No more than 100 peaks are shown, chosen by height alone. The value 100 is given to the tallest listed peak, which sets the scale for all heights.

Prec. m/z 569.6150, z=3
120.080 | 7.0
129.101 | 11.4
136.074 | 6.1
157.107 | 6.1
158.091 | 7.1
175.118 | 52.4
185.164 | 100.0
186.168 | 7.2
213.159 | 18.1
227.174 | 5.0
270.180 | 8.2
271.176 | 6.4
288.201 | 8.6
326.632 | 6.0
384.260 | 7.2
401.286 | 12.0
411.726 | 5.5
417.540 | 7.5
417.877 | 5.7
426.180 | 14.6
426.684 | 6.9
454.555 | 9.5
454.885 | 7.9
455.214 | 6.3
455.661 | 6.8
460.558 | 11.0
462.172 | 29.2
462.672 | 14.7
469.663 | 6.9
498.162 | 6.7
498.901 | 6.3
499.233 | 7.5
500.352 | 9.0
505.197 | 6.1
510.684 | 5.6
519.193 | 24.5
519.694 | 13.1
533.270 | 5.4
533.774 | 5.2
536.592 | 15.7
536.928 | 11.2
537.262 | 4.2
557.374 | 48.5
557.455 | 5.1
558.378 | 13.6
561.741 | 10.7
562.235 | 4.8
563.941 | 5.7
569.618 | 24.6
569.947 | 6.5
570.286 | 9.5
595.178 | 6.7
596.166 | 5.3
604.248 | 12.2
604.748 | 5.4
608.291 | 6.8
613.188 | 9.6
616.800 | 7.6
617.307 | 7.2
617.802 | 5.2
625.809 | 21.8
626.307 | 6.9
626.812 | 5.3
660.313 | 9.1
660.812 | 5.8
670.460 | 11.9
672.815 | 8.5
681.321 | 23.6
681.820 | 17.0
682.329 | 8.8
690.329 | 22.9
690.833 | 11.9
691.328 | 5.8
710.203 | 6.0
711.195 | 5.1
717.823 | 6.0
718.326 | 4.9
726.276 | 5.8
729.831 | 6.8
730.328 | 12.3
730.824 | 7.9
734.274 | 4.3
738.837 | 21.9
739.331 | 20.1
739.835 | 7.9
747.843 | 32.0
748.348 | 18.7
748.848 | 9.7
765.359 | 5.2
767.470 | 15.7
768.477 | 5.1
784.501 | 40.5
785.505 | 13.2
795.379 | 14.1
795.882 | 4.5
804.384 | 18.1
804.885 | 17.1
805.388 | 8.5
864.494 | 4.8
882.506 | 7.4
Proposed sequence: VLDEGQAGDNIGVLLR plus a calcium ion in place of two protons (+37.947 Da), site not determined, fairly confident, 90%
Protein: Elongation factor Tu (tufB, A0A0K2G9S8)
Protein positions: 272-287
Protein's organism: Nitrospira moscoviensis
Fragment ions:
- 157.107: y1-H2O
- 158.091: y1-NH3
- 175.118: y1
- 185.164: a2
- 186.168: a2 isotope
- 213.159: b2
- 227.174: int. LL
- 270.180: int. IGV
- 271.176: y2-NH3
- 288.201: y2
- 384.260: y3-NH3
- 401.286: y3
- 460.558: y13^3+
- 498.901: y14^3+
- 499.233: y14^3+ isotope
- 500.352: y4
- 533.270: y10^2+
- 533.774: y10^2+ isotope
- 536.592: y15^3+
- 536.928: y15^3+ isotope
- 537.262: y15^3+ 2nd isotope
- 557.374: y5
- 558.378: y5 isotope
- 563.941: precursor-NH3^3+
- 569.618: precursor^3+
- 569.947: precursor^3+ isotope
- 570.286: precursor^3+ 2nd isotope
- 616.800: y12-H2O^2+
- 617.307: y12-H2O^2+ isotope
- 625.809: y12^2+
- 626.307: y12^2+ isotope
- 626.812: y12^2+ 2nd isotope
- 670.460: y6
- 681.321: y13-H2O^2+
- 681.820: y13-H2O^2+ isotope
- 690.329: y13^2+
- 690.833: y13^2+ isotope
- 738.837: y14-H2O^2+
- 747.843: y14^2+
- 748.348: y14^2+ isotope
- 748.848: y14^2+ 2nd isotope
- 767.470: y7-NH3
- 768.477: y7-NH3 isotope
- 784.501: y7
- 785.505: y7 isotope
- 795.379: y15-H2O^2+
- 795.882: y15-H2O^2+ isotope
- 804.384: y15^2+
- 804.885: y15^2+ isotope
- 805.388: y15^2+ 2nd isotope

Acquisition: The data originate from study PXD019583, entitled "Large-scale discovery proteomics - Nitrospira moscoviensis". Species of origin: Nitrospira moscoviensis. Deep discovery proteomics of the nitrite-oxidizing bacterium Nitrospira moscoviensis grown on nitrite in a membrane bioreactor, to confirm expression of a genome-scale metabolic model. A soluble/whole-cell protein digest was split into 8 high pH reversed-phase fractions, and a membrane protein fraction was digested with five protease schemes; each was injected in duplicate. Protein cleavage by trypsin. The peptides were measured on Q Exactive.